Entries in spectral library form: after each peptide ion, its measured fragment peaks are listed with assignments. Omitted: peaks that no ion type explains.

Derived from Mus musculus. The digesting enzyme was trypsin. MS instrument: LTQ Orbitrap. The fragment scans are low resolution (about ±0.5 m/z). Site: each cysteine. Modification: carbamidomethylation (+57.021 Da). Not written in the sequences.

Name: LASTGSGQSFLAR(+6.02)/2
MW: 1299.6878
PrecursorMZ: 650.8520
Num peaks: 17
365.36 6 y3
512.42 4 y4
515.44 12 y10^2+
549.77 20 y11-H2O^2+
556.34 7 b7-H2O
558.72 24 y11^2+
599.31 20 y5
600.31 4 y5 isotope
641.84 100 parent-H2O^2+
727.46 6 y6
767.35 6 y7-NH3
784.60 12 y7
871.51 20 y8
928.55 23 y9
1029.45 13 y10
1031.49 4 b11-H2O
1116.61 10 y11
Assignment confidence: 0.99

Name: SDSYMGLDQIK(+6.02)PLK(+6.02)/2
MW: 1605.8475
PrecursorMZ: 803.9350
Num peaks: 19
363.22 44 y3
364.09 10 y3 isotope
497.39 13 y4
577.96 9 y10^2+
583.97 10 b5
641.26 10 b6
659.37 25 y11^2+
702.96 100 y12^2+
738.47 14 y6
760.25 55 y13^2+
794.44 33 parent-H2O^2+
853.47 35 y7
854.58 10 y7 isotope
979.19 18 b9-H2O
997.38 12 b9
1023.54 53 y9
1024.47 25 y9 isotope
1092.34 25 b10-H2O
1110.30 32 b10
Assignment confidence: 0.99

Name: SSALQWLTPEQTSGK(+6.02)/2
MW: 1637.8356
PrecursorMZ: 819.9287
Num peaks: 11
487.07 16 b5
673.27 44 b6
752.30 88 y7
776.26 100 y14^2+
786.36 69 b7
810.84 56 parent-H2O^2+
853.47 85 y8
887.39 30 b8
966.42 35 y9
1152.60 51 y10
1241.43 19 b11
Assignment confidence: 0.99

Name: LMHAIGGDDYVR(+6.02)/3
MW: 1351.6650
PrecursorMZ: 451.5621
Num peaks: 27
181.09 16 y1
280.28 63 y2
337.25 9 y5^2+
365.74 12 y6^2+
382.31 6 b3
394.39 18 y7^2+
398.20 40 b8^2+
443.27 100 y3
444.40 11 y3 isotope
528.37 10 b10-H2O^2+
537.50 6 b10^2+
554.91 12 y10^2+
558.39 54 y4
559.43 13 y4 isotope
566.35 51 b5
567.38 17 b5 isotope
620.53 24 y11^2+
623.41 25 b6
673.34 26 y5
674.45 11 y5 isotope
680.45 15 b7
730.51 11 y6
769.41 15 y7-H2O
787.40 31 y7
788.56 8 y7 isotope
795.38 13 b8
910.53 13 b9
Assignment confidence: 0.99

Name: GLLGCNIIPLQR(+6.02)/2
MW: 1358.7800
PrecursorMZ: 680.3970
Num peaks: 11
341.24 3 b4
519.32 100 y4
520.51 2 y4 isotope
595.49 3 y10^2+
632.49 16 y5
824.40 39 b8-NH3
825.45 3 b8-NH3 isotope
841.39 36 b8
859.58 4 y7
1034.68 2 b10-NH3
1076.71 5 y9
Assignment confidence: 0.99